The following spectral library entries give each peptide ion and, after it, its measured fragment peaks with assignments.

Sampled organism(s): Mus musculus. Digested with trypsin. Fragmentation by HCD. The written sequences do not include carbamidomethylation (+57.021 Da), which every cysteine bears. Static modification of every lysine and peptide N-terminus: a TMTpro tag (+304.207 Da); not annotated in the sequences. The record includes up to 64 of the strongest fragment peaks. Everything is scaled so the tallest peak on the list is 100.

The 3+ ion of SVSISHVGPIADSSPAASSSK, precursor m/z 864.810
155.082 6 int(GP)
169.097 5 int(PA)
183.149 10
197.104 5
230.171 6
240.171 4
268.166 5 int(GPI)
305.215 7 whole tag
392.247 11 b1
444.268 8
449.260 17 b6-18^2+
451.321 14 y1
454.230 4
458.265 28 b6^2+
476.276 7 y7^2+
491.315 11 b2
507.799 22 b7^2+
536.310 26 b8^2+
538.354 17 y2
560.337 5 b3-18
578.349 15 b3
625.384 25 y3
627.381 15
641.378 14 b10^2+
647.335 5 y11-18^2+
663.435 5 a4
673.422 8 b4-18
676.898 18 b11^2+
691.432 34 b4
712.416 41 y4
734.409 23 b12^2+
760.453 22 b5-18
761.406 5 y13^2+
768.922 6 b13-18^2+
777.929 10 b13^2+
778.465 68 b5
783.454 27 y5
790.418 6
794.424 4
803.430 10
807.445 7
812.437 21 b14-18^2+
821.442 12 b14^2+
854.496 11 y6
858.805 5 p-18^3+
887.524 14 a6
897.510 12 b6-18
905.488 5 b16^2+
915.521 38 b6
941.006 7 b17^2+
941.507 9 b17^2+ isotope
951.544 100 y7
986.596 8 a7
1014.590 26 b7
1038.574 20 y8
1071.613 15 b8
1125.608 31 y9
1216.144 8
1218.650 12
1240.638 19 y10
1311.672 20 y11
1521.811 7 y13
1522.813 9 y13 isotope
1578.830 23 y14
Conf.: 99%

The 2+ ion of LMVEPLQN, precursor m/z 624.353
120.081 8
136.076 3
147.076 3
153.102 2
168.113 33
169.134 2
183.149 17 int(PL-28)
186.087 3
193.097 4
196.108 3
210.124 4
211.144 11 int(PL)
226.082 4
227.066 8
228.171 5
242.150 5 int(LQ)
243.109 23 y2-18
244.093 13 y2-17
258.108 2
261.119 11 y2
293.161 6
294.693 3
305.214 7 whole tag
309.156 3
321.156 17
339.203 16 int(PLQ)
380.225 2
388.288 3
389.229 3
390.304 3 a1
392.229 2
418.299 17 b1
420.224 7
451.320 23
454.230 7 y4-17
471.256 10 y4
525.299 8
549.339 27 b2
564.405 5
567.292 2
580.363 4
588.379 5
596.374 3
604.333 4
620.412 3 a3
622.353 4
648.407 30 b3
679.433 4
695.886 7
745.923 3
749.455 9 a4
759.443 8 b4-18
760.524 3
777.450 100 b4
792.515 3
837.959 3
838.462 4
859.541 3
872.528 2
874.503 8 b5
939.585 3
959.594 6 a6
963.474 2
987.586 17 b6
Conf.: 99%